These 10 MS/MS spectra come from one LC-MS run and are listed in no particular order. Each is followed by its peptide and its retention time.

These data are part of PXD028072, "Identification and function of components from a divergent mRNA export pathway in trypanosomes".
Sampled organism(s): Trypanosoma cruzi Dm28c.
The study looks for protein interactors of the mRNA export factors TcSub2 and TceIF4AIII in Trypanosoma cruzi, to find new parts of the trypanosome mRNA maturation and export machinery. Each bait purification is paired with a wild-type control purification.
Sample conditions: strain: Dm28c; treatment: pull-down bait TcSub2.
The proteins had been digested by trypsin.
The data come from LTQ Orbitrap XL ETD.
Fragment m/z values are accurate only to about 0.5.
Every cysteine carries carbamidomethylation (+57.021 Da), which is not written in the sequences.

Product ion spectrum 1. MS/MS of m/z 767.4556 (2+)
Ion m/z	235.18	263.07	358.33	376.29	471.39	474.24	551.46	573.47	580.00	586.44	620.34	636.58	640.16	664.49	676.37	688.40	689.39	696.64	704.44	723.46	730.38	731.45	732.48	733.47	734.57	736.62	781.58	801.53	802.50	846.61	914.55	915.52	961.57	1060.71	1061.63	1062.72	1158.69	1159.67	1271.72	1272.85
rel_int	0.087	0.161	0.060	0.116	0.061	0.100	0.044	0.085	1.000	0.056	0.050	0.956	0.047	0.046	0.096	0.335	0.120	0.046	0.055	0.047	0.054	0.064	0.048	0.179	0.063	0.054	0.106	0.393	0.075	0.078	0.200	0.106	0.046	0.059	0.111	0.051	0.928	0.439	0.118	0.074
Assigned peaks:
474.24 y4
573.47 y5
688.40 y6
801.53 y7
914.55 y8
1061.63 y9
1158.69 y10
580.00 y10^2+
1271.72 y11
636.58 y11^2+
263.07 b2
376.29 b3
620.34 b5
733.47 b6
846.61 b7
961.57 b8
1060.71 b9
358.33 b3-H2O
235.18 a2
689.39 y6 isotope
734.57 b6 isotope
802.50 y7 isotope
915.52 y8 isotope
1062.72 y9 isotope
1159.67 y10 isotope
1272.85 y11 isotope
Best candidate: YVLPFLLDVTVVR
Confidence: 99%
Next best: none found
RT (min): 77.1

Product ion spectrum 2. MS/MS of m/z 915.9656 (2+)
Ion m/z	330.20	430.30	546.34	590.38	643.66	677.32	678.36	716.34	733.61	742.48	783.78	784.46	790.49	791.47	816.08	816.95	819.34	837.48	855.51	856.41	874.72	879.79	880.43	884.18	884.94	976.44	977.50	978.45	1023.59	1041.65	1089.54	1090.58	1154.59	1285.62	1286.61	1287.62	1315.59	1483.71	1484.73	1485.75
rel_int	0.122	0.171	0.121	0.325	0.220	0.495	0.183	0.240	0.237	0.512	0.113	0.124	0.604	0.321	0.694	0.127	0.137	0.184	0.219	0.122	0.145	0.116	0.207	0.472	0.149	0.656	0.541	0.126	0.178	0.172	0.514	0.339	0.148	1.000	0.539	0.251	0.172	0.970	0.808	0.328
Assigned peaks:
430.30 y4
590.38 y5
677.32 y6
790.49 y7
976.44 y8
1089.54 y9
1285.62 y11
643.66 y11^2+
1483.71 y13
816.08 y14^2+
546.34 b5
742.48 b7
855.51 b8
1041.65 b9
1154.59 b10
733.61 y13-H2O^2+
330.20 b3-H2O
837.48 b8-H2O
1023.59 b9-H2O
678.36 y6 isotope
791.47 y7 isotope
856.41 b8 isotope
1090.58 y9 isotope
1286.61 y11 isotope
1484.73 y13 isotope
Best candidate: VTM[+15.9949]PTPVLWLSCPTGR
Confidence: 99%
Next best: none found
RT (min): 60.0

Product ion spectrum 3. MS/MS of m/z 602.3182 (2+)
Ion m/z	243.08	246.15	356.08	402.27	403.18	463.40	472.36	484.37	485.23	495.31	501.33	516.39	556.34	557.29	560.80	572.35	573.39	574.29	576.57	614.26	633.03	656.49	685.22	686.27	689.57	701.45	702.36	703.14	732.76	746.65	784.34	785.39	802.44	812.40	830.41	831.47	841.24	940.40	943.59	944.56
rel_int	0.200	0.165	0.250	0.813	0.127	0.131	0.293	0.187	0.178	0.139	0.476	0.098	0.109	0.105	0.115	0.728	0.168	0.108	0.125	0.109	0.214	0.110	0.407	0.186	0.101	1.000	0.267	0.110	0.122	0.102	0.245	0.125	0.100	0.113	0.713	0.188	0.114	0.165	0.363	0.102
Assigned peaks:
246.15 y2
402.27 y4
501.33 y5
572.35 y6
701.45 y7
830.41 y8
943.59 y9
472.36 y9^2+
802.44 b7
812.40 y8-H2O
243.08 b2-H2O
356.08 b3-H2O
614.26 b5-H2O
685.22 b6-H2O
784.34 b7-H2O
940.40 b9-H2O
403.18 y4 isotope
573.39 y6 isotope
686.27 b6-H2O isotope
702.36 y7 isotope
785.39 b7-H2O isotope
831.47 y8 isotope
944.56 y9 isotope
Best candidate: EMLEEAVGVVK
Confidence: 99%
Next best: none found
RT (min): 49.6

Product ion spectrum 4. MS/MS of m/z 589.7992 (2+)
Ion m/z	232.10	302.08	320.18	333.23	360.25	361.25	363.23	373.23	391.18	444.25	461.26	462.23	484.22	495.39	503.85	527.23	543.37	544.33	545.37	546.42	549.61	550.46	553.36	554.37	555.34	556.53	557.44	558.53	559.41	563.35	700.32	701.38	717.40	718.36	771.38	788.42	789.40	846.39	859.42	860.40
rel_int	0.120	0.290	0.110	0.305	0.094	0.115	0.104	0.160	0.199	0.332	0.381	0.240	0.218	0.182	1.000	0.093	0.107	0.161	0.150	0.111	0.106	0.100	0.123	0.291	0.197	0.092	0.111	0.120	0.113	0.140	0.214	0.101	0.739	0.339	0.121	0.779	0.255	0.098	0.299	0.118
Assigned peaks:
232.10 y2
333.23 y3
461.26 y4
717.40 y6
788.42 y7
859.42 y8
503.85 y9^2+
554.37 y10^2+
320.18 b3
391.18 b4
846.39 b8
771.38 y7-NH3
302.08 b3-H2O
373.23 b4-H2O
363.23 a4
444.25 b5-H2O or y4-NH3
700.32 b7-H2O or y6-NH3
789.40 y7 isotope
860.40 y8 isotope
Best candidate: ATFAAQQQTGR
Confidence: 99%
Next best: none found
RT (min): 27.3

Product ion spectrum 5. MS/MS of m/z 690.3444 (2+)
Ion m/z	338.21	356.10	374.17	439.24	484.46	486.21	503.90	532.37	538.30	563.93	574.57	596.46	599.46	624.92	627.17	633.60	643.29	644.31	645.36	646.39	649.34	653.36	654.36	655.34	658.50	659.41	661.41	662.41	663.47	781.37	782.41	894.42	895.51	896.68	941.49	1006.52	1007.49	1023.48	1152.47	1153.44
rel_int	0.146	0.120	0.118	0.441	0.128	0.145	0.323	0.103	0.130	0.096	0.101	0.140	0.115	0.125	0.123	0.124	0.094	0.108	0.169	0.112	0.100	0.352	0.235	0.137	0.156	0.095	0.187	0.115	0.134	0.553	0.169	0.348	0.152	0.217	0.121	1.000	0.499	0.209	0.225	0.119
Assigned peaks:
439.24 y3
538.30 y4
653.36 y5
781.37 y6
894.42 y7
1023.48 y8
1152.47 y9
486.21 b4
941.49 b8
1006.52 y8-NH3
782.41 y6 isotope
895.51 y7 isotope
1007.49 y8-NH3 isotope
1153.44 y9 isotope
Best candidate: INEELQDVYTR
Confidence: 99%
Next best: none found
RT (min): 43.2

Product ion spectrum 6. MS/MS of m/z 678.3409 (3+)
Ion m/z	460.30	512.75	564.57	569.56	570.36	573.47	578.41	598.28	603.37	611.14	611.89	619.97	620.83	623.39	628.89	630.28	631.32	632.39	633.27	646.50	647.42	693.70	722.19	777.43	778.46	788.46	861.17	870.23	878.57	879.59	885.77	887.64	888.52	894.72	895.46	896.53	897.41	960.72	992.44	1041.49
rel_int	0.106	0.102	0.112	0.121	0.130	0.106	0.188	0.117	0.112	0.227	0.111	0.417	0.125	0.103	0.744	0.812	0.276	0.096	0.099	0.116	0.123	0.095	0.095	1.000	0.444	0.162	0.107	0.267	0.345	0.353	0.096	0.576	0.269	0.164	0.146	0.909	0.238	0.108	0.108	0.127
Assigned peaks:
460.30 y4
630.28 y6
777.43 y7
878.57 y8
992.44 y9
646.50 y12^2+
861.17 y15^2+
896.53 y16^2+
598.28 y16^3+
960.72 y17^2+
870.23 b7
1041.49 b9
578.41 b10^2+
628.89 b11^2+
894.72 b16^2+
619.97 b11-H2O^2+
573.47 y5 or y11-H2O^2+
631.32 y6 isotope
778.46 y7 isotope
Best candidate: LQAEHYQGNNTFGIDVVK
Confidence: 99%
Next best: none found
RT (min): 45.4

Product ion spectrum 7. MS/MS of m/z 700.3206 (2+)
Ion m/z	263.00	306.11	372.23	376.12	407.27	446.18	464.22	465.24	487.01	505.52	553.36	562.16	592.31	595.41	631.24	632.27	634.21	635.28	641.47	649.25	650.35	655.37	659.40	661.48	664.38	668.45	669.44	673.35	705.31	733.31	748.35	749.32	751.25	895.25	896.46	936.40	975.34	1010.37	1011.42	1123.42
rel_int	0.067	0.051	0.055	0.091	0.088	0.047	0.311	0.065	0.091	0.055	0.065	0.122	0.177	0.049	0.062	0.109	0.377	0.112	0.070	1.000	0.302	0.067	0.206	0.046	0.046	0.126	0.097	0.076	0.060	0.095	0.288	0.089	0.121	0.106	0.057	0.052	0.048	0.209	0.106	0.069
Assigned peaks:
306.11 y2
407.27 y3
464.22 y4
592.31 y5
649.25 y6
748.35 y7
895.25 y8
1010.37 y9
1123.42 y10
562.16 y10^2+
751.25 b6
936.40 b8
446.18 y4-H2O
631.24 y6-H2O
632.27 y6-NH3
553.36 y10-H2O^2+
372.23 b3-H2O
634.21 b5-H2O
733.31 b6-H2O
975.34 b9-H2O
465.24 y4 isotope
635.28 b5-H2O isotope
650.35 y6 isotope
749.32 y7 isotope
1011.42 y9 isotope
Best candidate: EFIDM[+15.9949]VGQGTMR
Confidence: 99%
Next best: none found
RT (min): 46.2

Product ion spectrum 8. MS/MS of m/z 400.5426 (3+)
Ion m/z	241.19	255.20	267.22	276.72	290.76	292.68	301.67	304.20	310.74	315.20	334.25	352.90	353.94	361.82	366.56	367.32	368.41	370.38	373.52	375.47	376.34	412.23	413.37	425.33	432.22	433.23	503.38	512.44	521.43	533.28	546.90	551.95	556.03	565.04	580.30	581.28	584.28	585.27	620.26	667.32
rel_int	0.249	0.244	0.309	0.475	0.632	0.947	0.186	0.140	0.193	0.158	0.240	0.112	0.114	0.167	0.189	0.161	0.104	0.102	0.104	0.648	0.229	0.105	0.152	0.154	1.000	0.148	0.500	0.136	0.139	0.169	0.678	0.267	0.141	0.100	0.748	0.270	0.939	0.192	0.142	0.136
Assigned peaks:
304.20 y2
432.22 y4
533.28 y5
267.22 y5^2+
620.26 y6
310.74 y6^2+
521.43 y10^2+
565.04 y11^2+
315.20 b3
412.23 b4
255.20 b5^2+
580.30 b6
290.76 b6^2+
667.32 b7
334.25 b7^2+
413.37 b9^2+
433.23 y4 isotope
581.28 b6 isotope
Best candidate: ASRPPASTGAER
Confidence: 99%
Next best: none found
RT (min): 19.5

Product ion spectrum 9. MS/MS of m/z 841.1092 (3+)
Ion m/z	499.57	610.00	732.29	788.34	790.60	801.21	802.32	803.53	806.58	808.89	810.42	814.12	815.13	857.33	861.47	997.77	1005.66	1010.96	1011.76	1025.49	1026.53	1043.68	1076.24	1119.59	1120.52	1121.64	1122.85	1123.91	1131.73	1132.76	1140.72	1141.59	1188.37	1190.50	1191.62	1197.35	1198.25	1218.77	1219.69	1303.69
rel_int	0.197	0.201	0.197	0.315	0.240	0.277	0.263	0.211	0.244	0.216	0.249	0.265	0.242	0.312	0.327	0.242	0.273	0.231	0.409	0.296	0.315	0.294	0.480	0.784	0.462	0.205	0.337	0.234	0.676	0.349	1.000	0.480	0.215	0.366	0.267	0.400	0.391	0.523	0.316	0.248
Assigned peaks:
732.29 y6
1119.59 y10
1218.77 y11
610.00 y11^2+
790.60 y14^2+
1011.76 y18^2+
1076.24 y19^2+
1140.72 y20^2+
1197.35 y21^2+
1043.68 b9
1190.50 b10
1303.69 b11
1131.73 b20^2+
1025.49 b9-H2O
1122.85 b20-H2O^2+
1188.37 b21^2+ or y21-H2O^2+
1120.52 y10 isotope
1191.62 b10 isotope
1219.69 y11 isotope
Best candidate: KIEENNTLTFIVDSNANKTEIK
Confidence: 99%
Next best: none found
RT (min): 47.6

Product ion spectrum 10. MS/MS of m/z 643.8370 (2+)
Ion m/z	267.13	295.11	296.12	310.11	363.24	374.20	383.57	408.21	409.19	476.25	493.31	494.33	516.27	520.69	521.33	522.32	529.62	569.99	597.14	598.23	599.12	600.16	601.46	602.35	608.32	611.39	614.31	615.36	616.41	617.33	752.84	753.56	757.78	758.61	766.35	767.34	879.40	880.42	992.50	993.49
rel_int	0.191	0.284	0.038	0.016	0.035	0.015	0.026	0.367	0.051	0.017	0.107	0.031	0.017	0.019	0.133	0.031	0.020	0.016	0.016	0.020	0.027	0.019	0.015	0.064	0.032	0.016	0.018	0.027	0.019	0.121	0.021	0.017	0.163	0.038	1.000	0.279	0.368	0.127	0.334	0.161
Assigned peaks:
310.11 y2
766.35 y6
383.57 y6^2+
879.40 y7
992.50 y8
295.11 b2
408.21 b3
521.33 b4
267.13 a2
493.31 a4
409.19 b3 isotope
522.32 b4 isotope
767.34 y6 isotope
880.42 y7 isotope
993.49 y8 isotope
Best candidate: FFIIPTEEYK
Confidence: 99%
Next best: none found
RT (min): 59.2